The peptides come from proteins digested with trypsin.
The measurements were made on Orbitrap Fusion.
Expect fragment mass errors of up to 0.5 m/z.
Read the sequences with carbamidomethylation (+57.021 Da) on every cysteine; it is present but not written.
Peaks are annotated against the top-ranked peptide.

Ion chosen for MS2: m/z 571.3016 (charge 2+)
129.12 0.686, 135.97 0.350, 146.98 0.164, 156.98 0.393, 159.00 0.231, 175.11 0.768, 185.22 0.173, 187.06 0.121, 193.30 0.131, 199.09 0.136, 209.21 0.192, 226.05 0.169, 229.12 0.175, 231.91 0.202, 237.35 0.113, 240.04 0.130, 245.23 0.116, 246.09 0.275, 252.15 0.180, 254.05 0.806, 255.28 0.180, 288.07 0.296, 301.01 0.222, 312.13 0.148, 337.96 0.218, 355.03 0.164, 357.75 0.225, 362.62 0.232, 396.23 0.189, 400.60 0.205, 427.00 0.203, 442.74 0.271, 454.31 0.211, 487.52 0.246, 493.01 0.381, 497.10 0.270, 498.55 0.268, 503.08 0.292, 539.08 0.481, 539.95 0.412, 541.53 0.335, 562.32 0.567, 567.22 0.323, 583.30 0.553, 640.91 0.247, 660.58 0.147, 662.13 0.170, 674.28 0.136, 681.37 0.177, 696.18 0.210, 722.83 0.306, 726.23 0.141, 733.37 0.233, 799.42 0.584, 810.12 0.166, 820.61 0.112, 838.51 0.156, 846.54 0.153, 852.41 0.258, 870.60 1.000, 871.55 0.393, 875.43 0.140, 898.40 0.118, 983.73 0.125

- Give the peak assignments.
  - 175.11: y1+ +R
- 246.09: y2+ +A
- 583.30: y5+ +HTV
- 799.42: y7+ +TD
- 870.60: y8+ +A
- 159.00: b2+ +GT
- 696.18: b7+
- 229.12: y2-NH3+
- 681.37: y6-NH3+
- 852.41: y8-H2O+
- 254.05: b3-H2O+
- 562.32: precursor-H2O++
- 871.55: y8+ iso1

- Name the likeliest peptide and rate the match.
    GTIATDHTVAR - 0.99

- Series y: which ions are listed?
  y1, y2, y5, y7 and y8.

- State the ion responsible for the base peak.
  Identity of m/z 870.60: y8+ - the last 8 residues (ATDHTVAR), charge 1+.

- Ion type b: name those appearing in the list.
  b2 and b7.

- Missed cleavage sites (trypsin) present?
  Missed cleavages: none.